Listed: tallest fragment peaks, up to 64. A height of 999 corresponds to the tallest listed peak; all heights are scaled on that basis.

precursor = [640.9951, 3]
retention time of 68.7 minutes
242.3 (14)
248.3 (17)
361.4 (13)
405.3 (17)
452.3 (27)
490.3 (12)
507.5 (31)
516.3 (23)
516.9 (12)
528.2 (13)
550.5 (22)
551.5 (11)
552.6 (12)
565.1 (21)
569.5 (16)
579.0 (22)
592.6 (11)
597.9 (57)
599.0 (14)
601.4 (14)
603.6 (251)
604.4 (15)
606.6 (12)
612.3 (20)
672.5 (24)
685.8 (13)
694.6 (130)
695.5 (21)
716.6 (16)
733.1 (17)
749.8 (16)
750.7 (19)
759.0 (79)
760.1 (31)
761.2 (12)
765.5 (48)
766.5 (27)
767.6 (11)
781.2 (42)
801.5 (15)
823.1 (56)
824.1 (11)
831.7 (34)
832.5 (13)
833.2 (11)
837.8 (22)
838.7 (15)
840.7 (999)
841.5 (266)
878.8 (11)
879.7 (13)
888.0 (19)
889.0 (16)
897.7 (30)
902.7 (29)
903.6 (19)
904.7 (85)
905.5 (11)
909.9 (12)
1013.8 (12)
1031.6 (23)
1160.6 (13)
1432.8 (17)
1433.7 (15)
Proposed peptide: IKYENLEEHFQEITK (0.99)
Mods: none | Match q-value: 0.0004 | Protein match: Transcription termination/antitermination protein NusG (nusG, Q5ZZQ0) | Protein positions: 27-41 | Organism: Mesomycoplasma hyopneumoniae
Interpreted peaks:
765.5	y6
902.7	y7
1031.6	y8
694.6	y11^2+
759.0	y12^2+
840.7	y13^2+
904.7	y14^2+
603.6	y14^3+
579.0	b9^2+
781.2	b12^2+
837.8	b13^2+
507.5	y8-H2O^2+
766.5	y6 13C
903.6	y7 13C

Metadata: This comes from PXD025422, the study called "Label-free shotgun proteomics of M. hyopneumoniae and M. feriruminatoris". The study covers Mesomycoplasma hyopneumoniae 232 and Mycoplasma feriruminatoris. Sample details: strain: 232; material: cells; medium: Hayflick medium without glucose with 0.5% sodium pyruvate; time: 48 h growth. Proteolysis was carried out with trypsin. The mass spectrometer used was LTQ Orbitrap Velos, with CID as the fragmentation method. Fragment tolerance: 0.5 m/z.